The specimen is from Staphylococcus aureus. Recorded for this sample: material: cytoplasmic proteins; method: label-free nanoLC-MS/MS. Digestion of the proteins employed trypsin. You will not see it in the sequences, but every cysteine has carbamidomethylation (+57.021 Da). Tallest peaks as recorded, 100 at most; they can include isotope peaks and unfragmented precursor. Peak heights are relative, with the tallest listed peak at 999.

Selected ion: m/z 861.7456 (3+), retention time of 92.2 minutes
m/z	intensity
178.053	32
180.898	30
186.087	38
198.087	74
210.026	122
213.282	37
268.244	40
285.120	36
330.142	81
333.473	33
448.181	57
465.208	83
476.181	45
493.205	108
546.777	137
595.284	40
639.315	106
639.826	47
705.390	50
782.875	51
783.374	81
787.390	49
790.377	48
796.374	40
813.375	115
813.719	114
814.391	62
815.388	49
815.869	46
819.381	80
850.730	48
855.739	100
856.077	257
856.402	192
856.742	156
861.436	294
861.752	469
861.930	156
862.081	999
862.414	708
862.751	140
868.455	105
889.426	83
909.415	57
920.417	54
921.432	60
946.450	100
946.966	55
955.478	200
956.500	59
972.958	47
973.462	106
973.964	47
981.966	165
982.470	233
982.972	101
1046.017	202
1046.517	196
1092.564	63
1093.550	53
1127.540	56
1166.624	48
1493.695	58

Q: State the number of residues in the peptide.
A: Residues: 24.

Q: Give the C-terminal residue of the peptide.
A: K, lysine.

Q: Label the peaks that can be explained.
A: [(186.087, "int AN"), (198.087, "b3-H2O"), (330.142, "b4"), (465.208, "a5"), (476.181, "b5-NH3"), (493.205, "b5"), (546.777, "y9++"), (595.284, "y10-NH3++"), (639.315, "y11++"), (705.390, "y6"), (782.875, "y14++"), (783.374, "y14++ iso1"), (855.739, "parent-H2O+++"), (856.077, "parent-NH3+++"), (861.752, "parent+++"), (862.081, "parent+++ iso1"), (862.414, "parent+++ iso2"), (862.751, "parent+++ iso3"), (868.455, "y7"), (889.426, "y16++"), (920.417, "b9"), (946.450, "y17++"), (955.478, "y8"), (972.958, "y18-H2O++"), (973.462, "y18-NH3++"), (973.964, "y18-NH3++ iso1"), (981.966, "y18++"), (982.470, "y18++ iso1"), (982.972, "y18++ iso2"), (1046.017, "y19++"), (1046.517, "y19++ iso1"), (1127.540, "y20++"), (1493.695, "y13")]

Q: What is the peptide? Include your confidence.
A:
1. GSANYKANNVATDANHSYTSRVDK	very strong